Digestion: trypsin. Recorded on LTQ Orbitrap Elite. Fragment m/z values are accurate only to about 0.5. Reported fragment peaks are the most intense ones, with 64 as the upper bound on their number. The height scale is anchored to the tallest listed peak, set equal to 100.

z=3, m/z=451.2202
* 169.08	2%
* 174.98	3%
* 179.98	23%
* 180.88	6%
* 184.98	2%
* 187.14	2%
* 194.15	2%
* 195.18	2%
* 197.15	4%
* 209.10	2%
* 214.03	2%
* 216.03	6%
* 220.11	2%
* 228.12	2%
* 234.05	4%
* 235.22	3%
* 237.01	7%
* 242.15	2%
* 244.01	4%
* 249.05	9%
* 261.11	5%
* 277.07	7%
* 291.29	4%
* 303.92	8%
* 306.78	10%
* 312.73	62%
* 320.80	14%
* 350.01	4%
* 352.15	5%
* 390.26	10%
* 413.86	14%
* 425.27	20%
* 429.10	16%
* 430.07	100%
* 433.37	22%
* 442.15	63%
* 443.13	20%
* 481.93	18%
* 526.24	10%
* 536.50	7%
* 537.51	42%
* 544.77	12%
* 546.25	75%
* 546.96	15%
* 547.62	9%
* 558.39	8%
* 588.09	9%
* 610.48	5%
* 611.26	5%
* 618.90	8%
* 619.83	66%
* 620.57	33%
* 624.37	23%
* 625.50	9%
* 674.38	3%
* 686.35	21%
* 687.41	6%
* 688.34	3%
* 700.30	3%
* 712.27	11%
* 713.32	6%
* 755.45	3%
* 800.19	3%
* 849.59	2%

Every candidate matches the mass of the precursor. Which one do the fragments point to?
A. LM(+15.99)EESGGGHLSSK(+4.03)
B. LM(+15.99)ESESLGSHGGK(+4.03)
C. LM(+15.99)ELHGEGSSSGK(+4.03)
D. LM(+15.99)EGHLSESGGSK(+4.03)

Result: C, LM(+15.99)ELHGEGSSSGK(+4.03).

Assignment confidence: 0.99
Annotated peaks:
y6: 526.24
y8 +GE: 712.27
y9++ +H: 425.27
y10++ +L: 481.93
y11++ +E: 546.25
y12++ +M(+15.99): 619.83
b2 +LM(+15.99): 261.11
b3 +E: 390.26
b5++ +LH: 320.80
b8++ +GEG: 442.15
y3-H2O: 277.07
b8-H2O++: 433.37
b7++ or y12+++: 413.86
y8 M+1: 713.32